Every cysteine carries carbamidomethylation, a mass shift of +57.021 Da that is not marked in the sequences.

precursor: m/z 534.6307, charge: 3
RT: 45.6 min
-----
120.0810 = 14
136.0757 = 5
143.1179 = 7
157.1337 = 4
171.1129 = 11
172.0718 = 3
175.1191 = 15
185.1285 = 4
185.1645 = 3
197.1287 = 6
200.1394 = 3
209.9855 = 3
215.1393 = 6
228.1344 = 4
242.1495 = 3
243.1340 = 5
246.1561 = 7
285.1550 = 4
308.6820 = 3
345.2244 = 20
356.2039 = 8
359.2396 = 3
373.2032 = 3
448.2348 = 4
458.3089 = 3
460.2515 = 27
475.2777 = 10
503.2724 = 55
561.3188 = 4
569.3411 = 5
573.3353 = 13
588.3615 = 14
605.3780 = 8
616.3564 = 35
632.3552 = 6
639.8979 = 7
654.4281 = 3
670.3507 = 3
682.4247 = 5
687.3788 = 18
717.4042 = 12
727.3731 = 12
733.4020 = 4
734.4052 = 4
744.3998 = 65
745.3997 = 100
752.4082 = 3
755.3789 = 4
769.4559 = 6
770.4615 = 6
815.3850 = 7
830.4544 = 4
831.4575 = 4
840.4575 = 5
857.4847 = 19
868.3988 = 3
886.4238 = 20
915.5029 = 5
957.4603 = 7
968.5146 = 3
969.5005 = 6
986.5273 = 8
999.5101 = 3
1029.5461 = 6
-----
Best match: RGAAFIELGNLDVAR
Probability: 0.99
Competing matches: none
Formula: C70H116N22O21
Calculated mass: 1600.8685 Da
Precursor mass error: +1.1 ppm
Intensity explained: 77%
Neutral mass: 1600.870 Da
Order taken from the database: R1-A4
Identified fragments:
-----
120.0810 = 14 "imm F"
136.0757 = 5 "?"
143.1179 = 7 "LG-CO internal"
157.1337 = 4 "?"
171.1129 = 11 "LG internal"
172.0718 = 3 "GN internal"
175.1191 = 15 "y1"
185.1285 = 4 "?"
185.1645 = 3 "?"
197.1287 = 6 "?"
200.1394 = 3 "NL-CO internal"
209.9855 = 3 "?"
215.1393 = 6 "?"
228.1344 = 4 "NL internal"
242.1495 = 3 "?"
243.1340 = 5 "b5-H2O(2+)"
246.1561 = 7 "y2"
285.1550 = 4 "LGN internal"
308.6820 = 3 "b6(2+)"
345.2244 = 20 "y3"
356.2039 = 8 "b4"
359.2396 = 3 "?"
373.2032 = 3 "b7(2+)"
448.2348 = 4 "?"
458.3089 = 3 "?"
460.2515 = 27 "y4"
475.2777 = 10 "a5"
503.2724 = 55 "b5"
561.3188 = 4 "?"
569.3411 = 5 "?"
573.3353 = 13 "y5"
588.3615 = 14 "a6"
605.3780 = 8 "?"
616.3564 = 35 "b6"
632.3552 = 6 "?"
639.8979 = 7 "?"
654.4281 = 3 "?"
670.3507 = 3 "y6-NH3"
682.4247 = 5 "?"
687.3788 = 18 "y6"
717.4042 = 12 "a7"
727.3731 = 12 "y7-NH3"
733.4020 = 4 "?"
734.4052 = 4 "?"
744.3998 = 65 "y7"
745.3997 = 100 "b7"
752.4082 = 3 "?"
755.3789 = 4 "?"
769.4559 = 6 "?"
770.4615 = 6 "?"
815.3850 = 7 "?"
830.4544 = 4 "?"
831.4575 = 4 "?"
840.4575 = 5 "?"
857.4847 = 19 "y8"
868.3988 = 3 "?"
886.4238 = 20 "?"
915.5029 = 5 "b9"
957.4603 = 7 "?"
968.5146 = 3 "y9-H2O"
969.5005 = 6 "y9-NH3"
986.5273 = 8 "y9"
999.5101 = 3 "?"
1029.5461 = 6 "b10"
-----
Likely interfering peptide: LREIGISPTALLCR, charge 3, m/z 533.64; its peaks: y3 (448.2348) | y4 (561.3188) | b5 (569.3411) | y5 (632.3552) | b6 (682.4247) | y6 (733.4020) | b7 (769.4559) | y7 (830.4544)

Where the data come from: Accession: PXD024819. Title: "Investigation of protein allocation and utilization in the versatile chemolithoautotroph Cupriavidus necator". Material from Cupriavidus necator H16 was analysed. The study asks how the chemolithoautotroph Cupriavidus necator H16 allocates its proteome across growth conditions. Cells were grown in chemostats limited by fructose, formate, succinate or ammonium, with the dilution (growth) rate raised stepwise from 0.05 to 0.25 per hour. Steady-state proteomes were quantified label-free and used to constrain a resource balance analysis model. Recorded for this sample: strain: H16 (DSM 428); genome: GCA_000009285.2; material: whole cells; setting: chemostat steady state; medium: minimal medium, ammonium limitation (fructose carbon source); dilution rate: 0.20 per hour. Digested with trypsin. The mass spectrometer used was Q Exactive HF, with HCD as the fragmentation method.